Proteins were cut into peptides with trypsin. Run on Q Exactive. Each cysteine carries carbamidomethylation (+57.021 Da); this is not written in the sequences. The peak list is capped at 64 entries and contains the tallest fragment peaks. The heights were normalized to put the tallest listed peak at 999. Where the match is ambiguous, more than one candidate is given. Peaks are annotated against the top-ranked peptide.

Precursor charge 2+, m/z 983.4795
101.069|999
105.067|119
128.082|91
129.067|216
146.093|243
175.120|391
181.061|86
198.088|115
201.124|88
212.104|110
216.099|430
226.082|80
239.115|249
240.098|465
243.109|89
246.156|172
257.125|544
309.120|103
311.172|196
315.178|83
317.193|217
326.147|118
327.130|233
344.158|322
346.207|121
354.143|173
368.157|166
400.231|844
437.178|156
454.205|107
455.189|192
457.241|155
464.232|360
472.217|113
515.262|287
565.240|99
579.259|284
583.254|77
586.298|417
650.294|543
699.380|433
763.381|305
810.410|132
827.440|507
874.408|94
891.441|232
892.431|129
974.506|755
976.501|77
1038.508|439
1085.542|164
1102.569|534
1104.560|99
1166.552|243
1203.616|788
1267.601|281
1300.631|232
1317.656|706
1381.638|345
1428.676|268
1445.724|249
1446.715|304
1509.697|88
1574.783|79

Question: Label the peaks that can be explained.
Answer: 175.120 is y(1), 246.156 is y(2), 317.193 is y(3), 464.232 is y(4), 579.259 is y(5), 650.294 is y(6), 763.381 is y(7), 891.441 is y(8), 1038.508 is y(9), 1166.552 is y(10), 1267.601 is y(11), 1381.638 is y(12), 1509.697 is y(13), 201.124 is b(2), 457.241 is b(4), 400.231 is y(4)-CH4SO, 515.262 is y(5)-CH4SO, 586.298 is y(6)-CH4SO, 699.380 is y(7)-CH4SO, 827.440 is y(8)-CH4SO, 874.408 is y(8)-NH3, 974.506 is y(9)-CH4SO, 1102.569 is y(10)-CH4SO, 1203.616 is y(11)-CH4SO, 1317.656 is y(12)-CH4SO, 1445.724 is y(13)-CH4SO, 311.172 is b(3)-H2O, 326.147 is internal-SQQ-H2O, 344.158 is internal-SQQ, 472.217 is internal-SQQQ, 1446.715 is y(13)-CH4SO iso1

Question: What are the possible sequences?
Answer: ISQQQNTQFQLADM[+15.9949]AAR 99%

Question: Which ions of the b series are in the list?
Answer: b2 and b4.

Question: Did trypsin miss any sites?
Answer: Missed cleavages: none.